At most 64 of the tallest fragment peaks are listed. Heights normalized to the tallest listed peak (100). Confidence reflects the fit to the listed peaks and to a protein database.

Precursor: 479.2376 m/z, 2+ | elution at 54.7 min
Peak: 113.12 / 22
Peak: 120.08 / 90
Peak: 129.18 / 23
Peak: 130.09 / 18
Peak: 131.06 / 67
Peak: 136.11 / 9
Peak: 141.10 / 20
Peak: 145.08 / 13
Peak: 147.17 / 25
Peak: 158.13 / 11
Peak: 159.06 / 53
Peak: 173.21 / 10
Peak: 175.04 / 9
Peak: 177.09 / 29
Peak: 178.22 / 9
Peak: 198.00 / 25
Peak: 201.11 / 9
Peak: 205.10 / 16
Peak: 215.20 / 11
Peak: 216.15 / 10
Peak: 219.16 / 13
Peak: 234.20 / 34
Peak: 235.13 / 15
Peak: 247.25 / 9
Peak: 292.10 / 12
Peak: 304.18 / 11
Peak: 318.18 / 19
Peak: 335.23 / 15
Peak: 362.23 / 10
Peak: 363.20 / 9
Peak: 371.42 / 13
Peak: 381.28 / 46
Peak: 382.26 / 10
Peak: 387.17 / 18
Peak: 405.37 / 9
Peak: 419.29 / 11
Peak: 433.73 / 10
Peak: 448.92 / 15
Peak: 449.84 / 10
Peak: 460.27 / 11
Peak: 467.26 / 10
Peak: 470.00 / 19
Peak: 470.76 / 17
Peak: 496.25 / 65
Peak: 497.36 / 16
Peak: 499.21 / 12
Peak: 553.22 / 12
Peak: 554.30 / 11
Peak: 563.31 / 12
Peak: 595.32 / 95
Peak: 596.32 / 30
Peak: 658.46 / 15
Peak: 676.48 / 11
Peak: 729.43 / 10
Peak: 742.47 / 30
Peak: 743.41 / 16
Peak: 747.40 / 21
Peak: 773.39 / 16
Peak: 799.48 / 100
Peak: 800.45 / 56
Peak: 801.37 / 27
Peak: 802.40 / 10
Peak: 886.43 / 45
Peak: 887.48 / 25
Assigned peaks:
y1	147.17
y2	234.20
y3	381.28
y4	496.25
y5	595.32
y6	742.47
y7	799.48
y8	886.43
b2	159.06
y1-H2O	129.18
b2-H2O	141.10
a2	131.06
immonium F	120.08
y3 isotope	382.26
y4 isotope	497.36
y5 isotope	596.32
y6 isotope	743.41
y7 isotope	800.45
y8 isotope	887.48
Best match: ASGFVDFSK (99%)
PTMs: none
Formula: C44H64N10O14
Calculated monoisotopic mass: 956.4603 Da
Error: +0.3 ppm
Cleavages seen: 8 of 8
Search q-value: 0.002
Protein match: Ankyrin repeat and KH domain-containing protein 1 (ANKHD1, Q8IWZ3)
Residues: 2460-2468
Species: Homo sapiens
Neutral mass: 956.461 Da
Termini: one end was not made by the enzyme

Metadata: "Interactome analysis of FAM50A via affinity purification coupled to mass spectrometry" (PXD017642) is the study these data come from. Species of origin: Homo sapiens. Experimental condition: strain: HEK-293T/17; material: cells, whole-cell extract; extract: streptavidin affinity purification, on-bead tryptic digest. Enzymatic digestion was performed using trypsin. The spectra come from Orbitrap Fusion, and fragmentation was by HCD. Fragments were measured at unit resolution, so match them within 0.5 m/z.